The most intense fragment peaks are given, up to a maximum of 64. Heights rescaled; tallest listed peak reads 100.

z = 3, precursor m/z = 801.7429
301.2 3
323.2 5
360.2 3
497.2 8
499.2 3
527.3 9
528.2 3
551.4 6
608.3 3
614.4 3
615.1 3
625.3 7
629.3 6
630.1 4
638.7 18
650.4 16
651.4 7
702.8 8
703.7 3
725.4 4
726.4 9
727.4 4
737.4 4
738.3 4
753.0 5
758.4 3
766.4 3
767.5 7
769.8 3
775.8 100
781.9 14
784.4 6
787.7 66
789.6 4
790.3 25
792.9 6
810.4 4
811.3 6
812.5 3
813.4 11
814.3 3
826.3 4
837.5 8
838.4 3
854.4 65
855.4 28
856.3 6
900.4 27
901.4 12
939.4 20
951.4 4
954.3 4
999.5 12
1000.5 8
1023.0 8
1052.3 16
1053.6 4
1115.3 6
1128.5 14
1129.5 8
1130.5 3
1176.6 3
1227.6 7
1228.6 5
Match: [Carbamyl]-TRPEPTEPPKVEVSSTQHGQR
Confidence in the match: 80%
Next best: nothing close
Precursor neutral mass: 2402.207 Da
Fragment assignments: 301.2 b2, 360.2 y3, 497.2 y4, 527.3 b4, 528.2 b4 13C, 608.3 y5-NH3, 614.4 y11++, 625.3 y5, 638.7 b11++, 702.8 b12++, 725.4 b6, 726.4 y6, 727.4 y6 13C, 775.8 y14++, 813.4 y7, 814.3 y7 13C, 854.4 b7, 855.4 b7 13C, 900.4 y8, 901.4 y8 13C, 939.4 y17++, 951.4 b8, 999.5 y9, 1000.5 y9 13C, 1052.3 y19++, 1128.5 y10, 1129.5 y10 13C, 1176.6 b10, 1227.6 y11, 1228.6 y11 13C

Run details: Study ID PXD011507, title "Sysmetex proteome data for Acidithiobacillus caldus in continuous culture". The analysed material came from Acidithiobacillus caldus. The sample: strain: DSM 8584; genome: GCF_000175575.2; setting: axenic continuous culture, 38 °C; medium: Mackintosh basal salt medium with 5 mM potassium tetrathionate, pH 2.0. The protein sample was treated with trypsin for digestion. Run on LTQ Orbitrap Elite, fragmented with CID. Expect fragment mass errors of up to 0.5 m/z.